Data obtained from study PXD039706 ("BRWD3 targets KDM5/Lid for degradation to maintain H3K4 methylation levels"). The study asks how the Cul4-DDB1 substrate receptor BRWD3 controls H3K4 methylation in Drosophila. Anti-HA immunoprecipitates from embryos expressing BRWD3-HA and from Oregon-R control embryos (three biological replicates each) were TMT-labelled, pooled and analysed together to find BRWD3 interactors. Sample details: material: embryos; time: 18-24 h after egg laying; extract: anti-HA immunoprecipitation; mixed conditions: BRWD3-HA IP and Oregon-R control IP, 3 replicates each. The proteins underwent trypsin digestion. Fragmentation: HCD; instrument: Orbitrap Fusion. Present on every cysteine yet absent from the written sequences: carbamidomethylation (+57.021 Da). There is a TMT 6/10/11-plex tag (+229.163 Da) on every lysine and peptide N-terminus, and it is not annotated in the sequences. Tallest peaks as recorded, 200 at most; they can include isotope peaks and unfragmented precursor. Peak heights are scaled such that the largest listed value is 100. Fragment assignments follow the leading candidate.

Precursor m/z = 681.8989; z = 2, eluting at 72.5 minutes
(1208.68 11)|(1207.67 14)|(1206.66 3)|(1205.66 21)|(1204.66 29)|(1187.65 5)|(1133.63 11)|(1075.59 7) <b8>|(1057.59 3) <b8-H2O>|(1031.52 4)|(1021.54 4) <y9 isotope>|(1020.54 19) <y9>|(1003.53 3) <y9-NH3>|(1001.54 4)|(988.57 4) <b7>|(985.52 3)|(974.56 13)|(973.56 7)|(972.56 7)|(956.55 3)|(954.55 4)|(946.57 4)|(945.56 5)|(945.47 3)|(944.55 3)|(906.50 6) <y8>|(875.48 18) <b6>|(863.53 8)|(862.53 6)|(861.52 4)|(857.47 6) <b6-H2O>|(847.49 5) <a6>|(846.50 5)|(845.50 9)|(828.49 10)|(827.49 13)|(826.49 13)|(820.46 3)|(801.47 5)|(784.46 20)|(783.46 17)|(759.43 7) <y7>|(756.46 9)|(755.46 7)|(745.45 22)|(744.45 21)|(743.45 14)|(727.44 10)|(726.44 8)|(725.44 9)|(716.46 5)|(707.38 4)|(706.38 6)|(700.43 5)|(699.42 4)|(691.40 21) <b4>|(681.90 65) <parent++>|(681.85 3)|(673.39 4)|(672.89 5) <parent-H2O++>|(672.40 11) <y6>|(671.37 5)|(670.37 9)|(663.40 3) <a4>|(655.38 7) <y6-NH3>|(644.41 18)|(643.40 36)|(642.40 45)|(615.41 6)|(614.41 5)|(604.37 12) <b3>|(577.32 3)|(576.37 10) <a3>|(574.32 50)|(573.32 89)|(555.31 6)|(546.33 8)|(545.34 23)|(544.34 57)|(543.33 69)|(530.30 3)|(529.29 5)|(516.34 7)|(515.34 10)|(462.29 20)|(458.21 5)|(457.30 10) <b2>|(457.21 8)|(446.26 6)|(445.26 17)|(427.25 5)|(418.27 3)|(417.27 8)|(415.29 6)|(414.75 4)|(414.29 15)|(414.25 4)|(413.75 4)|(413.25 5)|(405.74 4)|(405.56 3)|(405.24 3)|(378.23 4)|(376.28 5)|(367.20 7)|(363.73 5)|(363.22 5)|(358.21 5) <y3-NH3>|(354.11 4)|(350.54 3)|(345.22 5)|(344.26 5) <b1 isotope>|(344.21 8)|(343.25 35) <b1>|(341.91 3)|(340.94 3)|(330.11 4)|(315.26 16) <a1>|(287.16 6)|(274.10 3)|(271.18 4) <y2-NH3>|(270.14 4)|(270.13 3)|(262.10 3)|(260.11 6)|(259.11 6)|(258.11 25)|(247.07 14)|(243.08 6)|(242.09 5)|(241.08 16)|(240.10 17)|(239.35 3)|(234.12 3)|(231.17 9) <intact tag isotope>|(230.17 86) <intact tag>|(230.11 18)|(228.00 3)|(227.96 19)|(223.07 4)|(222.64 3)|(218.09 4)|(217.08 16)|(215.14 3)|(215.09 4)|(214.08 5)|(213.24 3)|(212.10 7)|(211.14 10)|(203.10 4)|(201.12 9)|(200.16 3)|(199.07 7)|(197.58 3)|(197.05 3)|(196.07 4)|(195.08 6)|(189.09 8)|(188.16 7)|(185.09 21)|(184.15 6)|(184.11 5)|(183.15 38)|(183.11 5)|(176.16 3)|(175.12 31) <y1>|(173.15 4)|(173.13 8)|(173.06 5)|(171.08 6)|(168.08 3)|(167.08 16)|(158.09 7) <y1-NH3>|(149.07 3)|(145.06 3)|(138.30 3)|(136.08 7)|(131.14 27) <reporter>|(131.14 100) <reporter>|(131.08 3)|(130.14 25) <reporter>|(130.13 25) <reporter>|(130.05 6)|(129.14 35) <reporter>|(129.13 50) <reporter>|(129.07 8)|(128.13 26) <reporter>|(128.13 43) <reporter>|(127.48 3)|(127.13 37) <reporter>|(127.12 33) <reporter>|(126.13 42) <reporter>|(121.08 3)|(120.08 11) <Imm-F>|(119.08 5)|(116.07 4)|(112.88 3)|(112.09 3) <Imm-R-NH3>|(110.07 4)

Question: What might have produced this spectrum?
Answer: INFSPSISLR (confident)